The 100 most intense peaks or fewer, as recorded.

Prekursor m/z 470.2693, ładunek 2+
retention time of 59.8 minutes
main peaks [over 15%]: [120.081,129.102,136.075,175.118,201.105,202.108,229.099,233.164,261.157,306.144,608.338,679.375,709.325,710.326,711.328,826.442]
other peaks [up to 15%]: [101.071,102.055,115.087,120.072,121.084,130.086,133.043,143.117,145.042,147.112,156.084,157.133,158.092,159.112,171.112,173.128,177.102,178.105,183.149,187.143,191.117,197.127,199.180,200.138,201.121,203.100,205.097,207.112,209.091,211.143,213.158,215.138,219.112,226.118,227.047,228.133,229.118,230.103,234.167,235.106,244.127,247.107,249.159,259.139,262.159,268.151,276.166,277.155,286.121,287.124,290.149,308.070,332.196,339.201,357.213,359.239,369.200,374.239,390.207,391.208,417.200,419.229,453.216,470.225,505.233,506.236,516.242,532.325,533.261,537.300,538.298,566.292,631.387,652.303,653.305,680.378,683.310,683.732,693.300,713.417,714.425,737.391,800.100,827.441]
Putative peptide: IFAAYLNK
Est. probability: 99%
Chemical formula: C46H70N10O11
Theoretical neutral mass: 938.5226 Da
Precursor error: +1.6 ppm
Bonds covered: 7 of 7
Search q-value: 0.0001
Measured neutral mass: 938.524 Da
Stretches of unproven order: none
Peak annotations: 120.081 (imm(F)), 121.084 (imm(F) 13C), 129.102 (y(1)-H2O), 130.086 (y(1)-NH3), 136.075 (imm(Y)), 147.112 (y(1)), 233.164 (a(2)), 234.167 (a(2) 13C), 244.127 (y(2)-NH3), 261.157 (b(2)), 262.159 (b(2) 13C), 290.149 (internal FAA), 306.144 (internal AAY), 332.196 (b(3)), 357.213 (y(3)-NH3), 374.239 (y(3)), 419.229 (internal AAYL), 537.300 (y(4)), 538.298 (a(5)), 566.292 (b(5)), 608.338 (y(5)), 679.375 (b(6)), 680.378 (b(6) 13C), 826.442 (y(7)), 827.441 (y(7) 13C)

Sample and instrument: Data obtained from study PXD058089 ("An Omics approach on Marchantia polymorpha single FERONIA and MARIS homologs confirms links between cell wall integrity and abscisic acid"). The specimen is from Marchantia polymorpha. Recorded for this sample: run type: fraction series; material: thallus with rhizoids; pooled conditions: Tak-1, Tak-2, Mpfer-1, Mpmri-1; extract: strong cation exchange fractionation; fraction: SCX fraction 7. Cleavage enzyme: trypsin. Fragment spectra were generated by HCD and measured on Q Exactive Plus.